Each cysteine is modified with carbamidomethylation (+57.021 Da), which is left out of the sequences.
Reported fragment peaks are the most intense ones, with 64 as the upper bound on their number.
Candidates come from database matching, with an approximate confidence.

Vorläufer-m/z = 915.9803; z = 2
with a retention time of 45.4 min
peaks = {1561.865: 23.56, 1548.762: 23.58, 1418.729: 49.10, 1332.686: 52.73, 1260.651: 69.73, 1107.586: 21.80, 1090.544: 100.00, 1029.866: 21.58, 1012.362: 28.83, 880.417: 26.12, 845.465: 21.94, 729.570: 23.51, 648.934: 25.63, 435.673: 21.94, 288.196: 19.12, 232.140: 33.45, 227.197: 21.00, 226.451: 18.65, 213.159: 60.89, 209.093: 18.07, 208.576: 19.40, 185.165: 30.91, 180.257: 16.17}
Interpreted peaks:
1090.544 → y9
1260.651 → y11
213.159 → b2
1418.729 → y13
232.140 → y2
185.165 → a2
845.465 → y7
Plausible peptides:
  VLAESAGINMNTWIVGR	90%
Modified residues: none
Calculated mass: 1829.9458 Da
Precursor error: +0.1 ppm
Share of listed intensity explained: 49%
Cleavages seen: 6 of 16
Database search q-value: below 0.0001
Species: Chaetomium thermophilum
Measured neutral mass: 1829.946 Da
Order not fixed by the main ion series: V1-L2, A3-E4, S5-A6, G7-I8, N9-M10, N11-V15, G16-R17

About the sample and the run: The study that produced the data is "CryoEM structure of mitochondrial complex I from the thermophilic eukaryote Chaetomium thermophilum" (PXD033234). Species: Thermochaetoides thermophila. Purified complex I reduced with TCEP, alkylated with IAA, digested on S-Trap, C18 desalted; nanoLC on 50 cm C18 column, 45 min gradient, Orbitrap Fusion Lumos data-dependent HCD. Recorded for this sample: material: purified mitochondrial complex I. Digestion: trypsin. Instrument = Orbitrap Fusion Lumos; fragmentation = HCD.